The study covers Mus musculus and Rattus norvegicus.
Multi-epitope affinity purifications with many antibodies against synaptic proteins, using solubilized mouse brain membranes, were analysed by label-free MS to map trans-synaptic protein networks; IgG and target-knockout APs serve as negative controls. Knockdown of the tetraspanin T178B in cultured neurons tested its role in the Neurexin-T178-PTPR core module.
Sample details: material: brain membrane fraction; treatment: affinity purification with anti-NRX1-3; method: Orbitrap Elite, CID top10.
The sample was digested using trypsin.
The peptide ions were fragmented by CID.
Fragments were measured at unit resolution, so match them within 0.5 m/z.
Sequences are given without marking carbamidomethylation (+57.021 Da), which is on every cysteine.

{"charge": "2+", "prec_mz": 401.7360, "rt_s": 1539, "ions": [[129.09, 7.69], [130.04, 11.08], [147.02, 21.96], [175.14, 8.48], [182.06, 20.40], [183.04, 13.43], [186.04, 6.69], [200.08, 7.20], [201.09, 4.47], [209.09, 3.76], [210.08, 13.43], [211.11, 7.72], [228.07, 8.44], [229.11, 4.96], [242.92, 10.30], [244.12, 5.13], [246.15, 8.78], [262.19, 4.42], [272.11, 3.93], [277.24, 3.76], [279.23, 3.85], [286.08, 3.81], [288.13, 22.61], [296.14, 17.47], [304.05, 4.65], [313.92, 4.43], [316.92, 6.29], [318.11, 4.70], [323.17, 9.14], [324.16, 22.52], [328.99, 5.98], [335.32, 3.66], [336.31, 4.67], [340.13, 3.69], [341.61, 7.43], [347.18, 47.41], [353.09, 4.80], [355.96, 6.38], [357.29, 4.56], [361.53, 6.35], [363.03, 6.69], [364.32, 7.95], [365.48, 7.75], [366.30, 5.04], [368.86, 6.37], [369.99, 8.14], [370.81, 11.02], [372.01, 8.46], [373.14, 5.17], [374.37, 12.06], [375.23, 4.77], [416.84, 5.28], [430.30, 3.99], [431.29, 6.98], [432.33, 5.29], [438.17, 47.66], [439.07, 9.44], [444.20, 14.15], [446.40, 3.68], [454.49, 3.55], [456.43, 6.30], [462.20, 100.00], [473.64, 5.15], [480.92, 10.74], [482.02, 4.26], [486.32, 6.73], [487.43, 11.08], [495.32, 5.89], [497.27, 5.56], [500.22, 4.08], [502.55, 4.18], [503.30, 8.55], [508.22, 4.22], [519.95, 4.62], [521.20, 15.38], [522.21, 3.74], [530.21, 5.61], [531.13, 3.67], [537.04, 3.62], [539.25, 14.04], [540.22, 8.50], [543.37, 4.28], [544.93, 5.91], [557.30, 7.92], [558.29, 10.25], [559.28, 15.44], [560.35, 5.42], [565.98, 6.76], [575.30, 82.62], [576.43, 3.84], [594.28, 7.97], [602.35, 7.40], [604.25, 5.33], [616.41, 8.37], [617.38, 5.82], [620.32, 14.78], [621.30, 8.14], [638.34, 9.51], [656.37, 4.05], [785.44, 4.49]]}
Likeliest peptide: QVIDTVK 99%
Modified residues: none | Elemental formula: C35H63N9O12 | Theoretical neutral mass: 801.4596 Da | Precursor error: -2.7 ppm | Share of listed intensity explained: 46% | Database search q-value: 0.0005 | Measured neutral mass: 801.457 Da
Fragment ions: y1 = 147.02, y2 = 246.15, y3 = 347.18, y4 = 462.20, y5 = 575.30, y5(2+) = 288.13, b2 = 228.07, y1-NH3 = 130.04, y4-H2O = 444.20, y5-NH3 = 558.29, b2-H2O = 210.08, b3-H2O = 323.17, b3-NH3 = 324.16, b4-H2O = 438.17, b5-H2O = 539.25, b6-H2O = 638.34, a2 = 200.08, b4-H2O iso1 = 439.07, y5 iso1 = 576.43